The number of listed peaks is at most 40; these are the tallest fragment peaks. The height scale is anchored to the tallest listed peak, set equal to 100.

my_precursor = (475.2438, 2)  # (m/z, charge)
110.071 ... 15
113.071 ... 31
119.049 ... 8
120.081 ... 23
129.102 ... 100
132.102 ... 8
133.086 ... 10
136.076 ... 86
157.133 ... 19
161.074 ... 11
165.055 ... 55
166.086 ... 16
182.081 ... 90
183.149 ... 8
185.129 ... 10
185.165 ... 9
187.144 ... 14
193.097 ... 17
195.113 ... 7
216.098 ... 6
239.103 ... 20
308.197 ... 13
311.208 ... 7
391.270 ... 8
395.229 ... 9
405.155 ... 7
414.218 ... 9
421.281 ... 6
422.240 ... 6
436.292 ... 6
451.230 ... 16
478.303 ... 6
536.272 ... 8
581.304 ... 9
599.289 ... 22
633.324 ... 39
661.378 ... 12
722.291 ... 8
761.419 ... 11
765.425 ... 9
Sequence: GMKPPLSGY
Confidence: very strong
Theoretical neutral mass: 948.4739 Da
Share of listed intensity explained: 39%
Backbone bonds with an ion: 5 of 8
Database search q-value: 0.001
Observed mass: 948.473 Da
Order not shown by the fragments: G1-M2, P5-S7
Peak identities:
110.071 ... 15 "unknown"
113.071 ... 31 "unknown"
119.049 ... 8 "unknown"
120.081 ... 23 "unknown"
129.102 ... 100 "unknown"
132.102 ... 8 "unknown"
133.086 ... 10 "unknown"
136.076 ... 86 "immonium Y"
157.133 ... 19 "unknown"
161.074 ... 11 "a2"
165.055 ... 55 "unknown"
166.086 ... 16 "unknown"
182.081 ... 90 "y1"
183.149 ... 8 "unknown"
185.129 ... 10 "unknown"
185.165 ... 9 "unknown"
187.144 ... 14 "unknown"
193.097 ... 17 "unknown"
195.113 ... 7 "unknown"
216.098 ... 6 "unknown"
239.103 ... 20 "y2"
308.197 ... 13 "internal PPL"
311.208 ... 7 "unknown"
391.270 ... 8 "unknown"
395.229 ... 9 "internal PPLS"
405.155 ... 7 "unknown"
414.218 ... 9 "b4"
421.281 ... 6 "unknown"
422.240 ... 6 "unknown"
436.292 ... 6 "internal KPPL"
451.230 ... 16 "unknown"
478.303 ... 6 "unknown"
536.272 ... 8 "y5"
581.304 ... 9 "unknown"
599.289 ... 22 "unknown"
633.324 ... 39 "y6"
661.378 ... 12 "unknown"
722.291 ... 8 "unknown"
761.419 ... 11 "y7"
765.425 ... 9 "unknown"

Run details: Material from Homo sapiens was analysed. The peptides were measured without protease digestion. Acquired on orbitrap.